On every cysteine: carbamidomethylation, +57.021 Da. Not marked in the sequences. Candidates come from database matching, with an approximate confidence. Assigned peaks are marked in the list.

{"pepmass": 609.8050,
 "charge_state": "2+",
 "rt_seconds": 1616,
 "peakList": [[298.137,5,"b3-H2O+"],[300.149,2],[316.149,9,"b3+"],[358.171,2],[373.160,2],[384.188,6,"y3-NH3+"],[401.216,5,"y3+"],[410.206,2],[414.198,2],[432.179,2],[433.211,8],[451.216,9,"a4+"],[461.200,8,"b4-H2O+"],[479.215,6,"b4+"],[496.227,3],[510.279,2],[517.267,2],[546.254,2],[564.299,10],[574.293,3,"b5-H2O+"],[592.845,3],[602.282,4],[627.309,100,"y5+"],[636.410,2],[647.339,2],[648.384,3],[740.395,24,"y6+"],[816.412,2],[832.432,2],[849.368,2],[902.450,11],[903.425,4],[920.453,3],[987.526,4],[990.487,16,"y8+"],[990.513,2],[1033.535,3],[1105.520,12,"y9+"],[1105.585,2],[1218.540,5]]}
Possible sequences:
* LDSYIPEPER - near certain, 99%
Modifications: none
Calculated monoisotopic mass: 1217.5928 Da
Precursor error: +2.2 ppm
Intensity explained: 68%
Backbone bonds with an ion: 6 of 9
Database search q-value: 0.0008
Neutral mass: 1217.595 Da
Peptide ends: one end was not made by the enzyme
Residues whose order the peaks leave open: P6-E7, P8-R10

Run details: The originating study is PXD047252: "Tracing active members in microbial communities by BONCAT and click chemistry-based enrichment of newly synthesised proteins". Species in the dataset: Saccharomyces cerevisiae and Escherichia coli str. K-12 substr. W3110. Sample conditions: extract: newly synthesised protein eluate (amino acid-blocked streptavidin beads). Proteins were cut into peptides with trypsin. Spectra were acquired on Bruker Daltonics timsTOF series.